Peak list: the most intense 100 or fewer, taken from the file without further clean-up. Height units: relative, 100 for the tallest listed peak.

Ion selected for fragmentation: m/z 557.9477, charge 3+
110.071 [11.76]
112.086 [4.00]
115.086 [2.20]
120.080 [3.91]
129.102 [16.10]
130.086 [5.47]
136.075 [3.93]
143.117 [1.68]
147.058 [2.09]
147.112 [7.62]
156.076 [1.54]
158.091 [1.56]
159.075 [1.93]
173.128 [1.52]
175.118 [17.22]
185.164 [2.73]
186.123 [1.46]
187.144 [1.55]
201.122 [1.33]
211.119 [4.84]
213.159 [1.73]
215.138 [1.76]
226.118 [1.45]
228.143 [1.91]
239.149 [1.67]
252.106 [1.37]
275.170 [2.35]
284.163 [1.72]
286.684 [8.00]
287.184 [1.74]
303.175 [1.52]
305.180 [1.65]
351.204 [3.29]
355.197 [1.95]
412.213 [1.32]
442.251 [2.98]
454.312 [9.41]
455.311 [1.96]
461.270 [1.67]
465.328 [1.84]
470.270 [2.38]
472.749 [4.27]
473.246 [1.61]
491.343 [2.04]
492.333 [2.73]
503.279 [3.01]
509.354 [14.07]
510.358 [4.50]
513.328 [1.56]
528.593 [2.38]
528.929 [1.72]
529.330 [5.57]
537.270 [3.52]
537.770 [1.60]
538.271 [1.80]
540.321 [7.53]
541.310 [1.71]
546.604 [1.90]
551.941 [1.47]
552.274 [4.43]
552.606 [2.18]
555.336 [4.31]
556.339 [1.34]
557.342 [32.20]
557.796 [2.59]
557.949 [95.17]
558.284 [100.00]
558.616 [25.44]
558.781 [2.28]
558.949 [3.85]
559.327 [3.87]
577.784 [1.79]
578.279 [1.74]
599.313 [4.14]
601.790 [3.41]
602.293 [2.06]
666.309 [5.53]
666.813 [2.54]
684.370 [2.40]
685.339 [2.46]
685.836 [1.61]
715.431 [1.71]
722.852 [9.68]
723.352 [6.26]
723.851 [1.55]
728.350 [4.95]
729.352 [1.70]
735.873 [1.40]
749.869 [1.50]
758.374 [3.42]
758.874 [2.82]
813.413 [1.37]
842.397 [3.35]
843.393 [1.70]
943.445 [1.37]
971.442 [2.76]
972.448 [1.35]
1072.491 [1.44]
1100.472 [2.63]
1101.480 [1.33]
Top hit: ARLEEENEELRQR
Confidence: 99%
Calculated monoisotopic mass: 1670.8336 Da; Explained intensity: 64%; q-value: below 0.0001; Protein match: Microtubule cross-linking factor 2 (MTCL2, O94964); Protein positions: 325-337; Residues the ladder does not order: A1-R2, L10-R11
Assigned peaks: [(175.118, "y1"), (303.175, "y2"), (286.684, "y4(2+)"), (351.204, "y5(2+)"), (472.749, "y7(2+)"), (537.270, "y8(2+)"), (601.790, "y9(2+)"), (666.309, "y10(2+)"), (722.852, "y11(2+)"), (228.143, "b2"), (470.270, "b4"), (599.313, "b5"), (728.350, "b6"), (842.397, "b7"), (971.442, "b8"), (1100.472, "b9"), (685.339, "b11(2+)"), (158.091, "y1-NH3"), (442.251, "y3-NH3"), (555.336, "y4-NH3"), (684.370, "y5-NH3"), (813.413, "y6-NH3"), (211.119, "b2-NH3"), (943.445, "a8"), (1072.491, "a9"), (551.941, "precursor-H2O(3+)"), (552.274, "precursor-NH3(3+)"), (557.949, "precursor(3+)"), (112.086, "imm R-NH3"), (287.184, "y4(2+) 13C"), (537.770, "y8(2+) 13C"), (538.271, "y8(2+) 13C2"), (552.606, "precursor-NH3(3+) 13C"), (556.339, "y4-NH3 13C"), (558.284, "precursor(3+) 13C"), (558.616, "precursor(3+) 13C2"), (558.949, "precursor(3+) 13C3"), (602.293, "y9(2+) 13C"), (666.813, "y10(2+) 13C"), (685.836, "b11(2+) 13C"), (723.352, "y11(2+) 13C"), (723.851, "y11(2+) 13C2"), (729.352, "b6 13C"), (843.393, "b7 13C"), (972.448, "b8 13C"), (1101.480, "b9 13C")]

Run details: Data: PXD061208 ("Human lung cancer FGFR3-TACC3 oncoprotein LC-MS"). Origin (species): Homo sapiens. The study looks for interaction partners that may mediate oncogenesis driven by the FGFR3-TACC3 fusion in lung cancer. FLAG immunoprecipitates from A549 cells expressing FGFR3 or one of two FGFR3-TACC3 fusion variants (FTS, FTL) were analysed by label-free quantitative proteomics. The sample: strain: A549; material: cell lysate immunoprecipitate; extract: anti-FLAG immunoprecipitation. Proteolysis was carried out with trypsin. Data were collected with HCD fragmentation on Orbitrap Exploris 480.